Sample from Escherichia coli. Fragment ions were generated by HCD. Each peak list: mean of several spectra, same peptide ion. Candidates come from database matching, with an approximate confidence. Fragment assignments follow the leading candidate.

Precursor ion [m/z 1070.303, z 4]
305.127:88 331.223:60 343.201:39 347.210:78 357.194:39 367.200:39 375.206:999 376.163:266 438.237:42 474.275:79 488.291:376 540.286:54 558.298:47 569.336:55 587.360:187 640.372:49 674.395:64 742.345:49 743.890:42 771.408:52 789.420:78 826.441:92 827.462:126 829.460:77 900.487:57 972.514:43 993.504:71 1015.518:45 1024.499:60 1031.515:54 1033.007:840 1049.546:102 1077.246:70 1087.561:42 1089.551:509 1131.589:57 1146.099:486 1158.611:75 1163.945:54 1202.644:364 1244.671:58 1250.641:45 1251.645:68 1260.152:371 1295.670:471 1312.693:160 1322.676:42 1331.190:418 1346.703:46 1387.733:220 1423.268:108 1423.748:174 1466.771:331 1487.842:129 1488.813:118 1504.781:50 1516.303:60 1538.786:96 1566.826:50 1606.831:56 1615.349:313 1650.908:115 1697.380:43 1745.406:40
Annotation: 331.223 y2 +RR, 993.504 y9, 1250.641 y11 +KE, 1033.007 y18 2+, 1089.551 y19 2+ +L, 1146.099 y20 2+ +I, 1202.644 y21 2+ +L, 1260.152 y22 2+ +D, 1295.670 y23 2+ +A, 1331.190 y24 2+ +A, 1387.733 y25 2+ +L, 1423.268 y26 2+ +A, 1466.771 y27 2+ +S, 1516.303 y28 2+ +V, 1566.826 y29 2+ +T, 1615.349 y30 2+ +P, 1077.246 y30 3+, 1131.589 y31 3+ +Y, 1745.406 y32 2+ +P, 1163.945 y32 3+, 375.206 b3 +NFI, 488.291 b4 +I, 587.360 b5 +V, 674.395 b6 +S, 789.420 b7 +D, 1049.546 b9 +PY, 1346.703 b12 +PTV, 1504.781 b14 +SA, 1024.499 y18-NH3 2+, 1251.645 y22-NH3 2+, 1322.676 y24-NH3 2+, 1606.831 y30-NH3 2+, 357.194 b3-H2O, 771.408 b7-H2O, 347.210 a3, 343.201 internal SALA, 558.298 internal PYPTV, 569.336 internal PTVSAL, 1423.748 y26 2+ isotope
Matches:
1. NFIIVSDPYPTVSALAADLILPTAMWVEKEGAYGNAERR (0.99)
Formula: C194H301N49O58S; Theoretical neutral mass: 4277.1831 Da; Intensity explained: 79%; Bond coverage: 22 of 38; Order not fixed by the main ion series: N1-I3, P22-E28, K29-E30, G31-E37